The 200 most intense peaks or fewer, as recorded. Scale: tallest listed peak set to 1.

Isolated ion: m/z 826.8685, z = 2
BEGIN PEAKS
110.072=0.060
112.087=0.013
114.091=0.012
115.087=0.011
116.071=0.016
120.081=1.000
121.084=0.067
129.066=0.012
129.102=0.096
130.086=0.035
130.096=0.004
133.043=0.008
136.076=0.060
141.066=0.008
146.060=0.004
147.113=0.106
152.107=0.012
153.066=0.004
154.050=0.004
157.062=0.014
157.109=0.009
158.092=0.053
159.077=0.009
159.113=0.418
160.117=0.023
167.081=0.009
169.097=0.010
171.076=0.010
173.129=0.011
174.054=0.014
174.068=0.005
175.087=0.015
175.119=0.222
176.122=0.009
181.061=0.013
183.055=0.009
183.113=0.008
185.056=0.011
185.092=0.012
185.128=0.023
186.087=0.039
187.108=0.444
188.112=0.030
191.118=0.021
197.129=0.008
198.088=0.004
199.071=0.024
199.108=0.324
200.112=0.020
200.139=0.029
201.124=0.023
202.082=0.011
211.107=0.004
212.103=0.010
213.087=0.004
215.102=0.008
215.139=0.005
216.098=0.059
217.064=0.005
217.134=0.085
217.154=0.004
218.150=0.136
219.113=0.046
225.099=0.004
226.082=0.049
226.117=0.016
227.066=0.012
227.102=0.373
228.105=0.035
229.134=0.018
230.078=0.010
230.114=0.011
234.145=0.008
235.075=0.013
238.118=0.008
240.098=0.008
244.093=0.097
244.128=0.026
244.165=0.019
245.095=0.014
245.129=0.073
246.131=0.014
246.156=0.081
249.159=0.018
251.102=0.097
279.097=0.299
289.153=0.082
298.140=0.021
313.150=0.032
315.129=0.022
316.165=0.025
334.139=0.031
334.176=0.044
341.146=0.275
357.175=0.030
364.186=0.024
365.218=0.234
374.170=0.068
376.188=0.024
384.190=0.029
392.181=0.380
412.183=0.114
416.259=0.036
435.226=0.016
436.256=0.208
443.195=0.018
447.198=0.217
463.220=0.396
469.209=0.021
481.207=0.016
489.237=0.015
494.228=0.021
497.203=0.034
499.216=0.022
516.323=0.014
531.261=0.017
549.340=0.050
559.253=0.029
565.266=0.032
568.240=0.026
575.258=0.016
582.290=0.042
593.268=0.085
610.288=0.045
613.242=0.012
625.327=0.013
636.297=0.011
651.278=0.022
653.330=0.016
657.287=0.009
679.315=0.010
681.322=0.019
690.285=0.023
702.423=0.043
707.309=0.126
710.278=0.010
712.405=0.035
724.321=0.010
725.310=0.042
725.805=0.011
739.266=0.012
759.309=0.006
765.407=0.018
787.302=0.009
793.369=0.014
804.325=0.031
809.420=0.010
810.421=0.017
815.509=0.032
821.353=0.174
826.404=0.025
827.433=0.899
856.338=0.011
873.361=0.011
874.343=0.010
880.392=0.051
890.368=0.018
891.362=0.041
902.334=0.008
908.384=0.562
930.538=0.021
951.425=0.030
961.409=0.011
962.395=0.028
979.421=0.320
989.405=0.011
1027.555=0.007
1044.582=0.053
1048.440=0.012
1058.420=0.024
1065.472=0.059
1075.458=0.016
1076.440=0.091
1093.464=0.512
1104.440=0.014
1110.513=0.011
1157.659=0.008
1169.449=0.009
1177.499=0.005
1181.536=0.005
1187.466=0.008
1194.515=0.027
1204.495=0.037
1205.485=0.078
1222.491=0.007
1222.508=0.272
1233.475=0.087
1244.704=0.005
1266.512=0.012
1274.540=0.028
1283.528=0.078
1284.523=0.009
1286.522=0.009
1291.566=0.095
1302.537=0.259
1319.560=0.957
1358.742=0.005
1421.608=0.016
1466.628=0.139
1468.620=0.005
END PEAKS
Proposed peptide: SVFPENASNNEW[+31.9898]AR, probability 90%
Modified residues: dioxidation on W12 | Molecular formula: C70H101N21O26 | Precursor error: -0.1 ppm | Cleavages seen: 11 of 13 | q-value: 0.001
Explained peaks: immonium R-NH3 112.09, immonium F 120.08, immonium F+i 121.08, internal AS-H2O 141.07, y1-H2O 157.11, y1-NH3 158.09, internal AS 159.08, a2 159.11, a2+i 160.12, b2-H2O 169.10, y1 175.12, y1+i 176.12, internal NA 186.09, b2 187.11, b2+i 188.11, internal PE-CO 199.11, internal PE-CO+i 200.11, internal SN 202.08, internal EN-CO 216.10, internal FP-CO 217.13, internal EN-H2O 226.08, internal PE 227.10, internal PE+i 228.11, internal EN 244.09, internal EN+i 245.10, internal FP 245.13, internal FP+i 246.13, y2 246.16, internal ENA 315.13, b3-H2O 316.17, b3 334.18, internal PEN 341.15, internal FPE 374.17, internal PENA 412.18, y3-NH3 447.20, y8-H2O^2 481.21, internal PENAS 499.22, y4-H2O 575.26, y4 593.27, y11-H2O^2 651.28, b6-NH3 657.29, y5-NH3 690.29, y5 707.31, y12-NH3^2 725.31, y12-NH3^2+i 725.81, y6-NH3 804.33, y6 821.35, y7-H2O 890.37, y7-NH3 891.36, y7 908.38, y8-H2O 961.41, y8-NH3 962.40, y8 979.42, y9-H2O 1075.46, y9-NH3 1076.44, y9 1093.46, y10-H2O 1204.50, y10-NH3 1205.49, y10 1222.51, y11-NH3 1302.54, y11 1319.56, y12 1466.63

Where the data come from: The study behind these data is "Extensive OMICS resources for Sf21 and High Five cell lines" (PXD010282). Organisms in this study: Spodoptera frugiperda and Trichoplusia ni. Experimental condition: strain: Sf21; material: cells; extract: tryptic peptides, high pH reversed-phase prefractionated; method: MaxQuant Andromeda peak list, HCD FTMS. The protease here was trypsin. These are deconvoluted peaks, so an ion of higher charge, the precursor included, can appear at its 1+ m/z.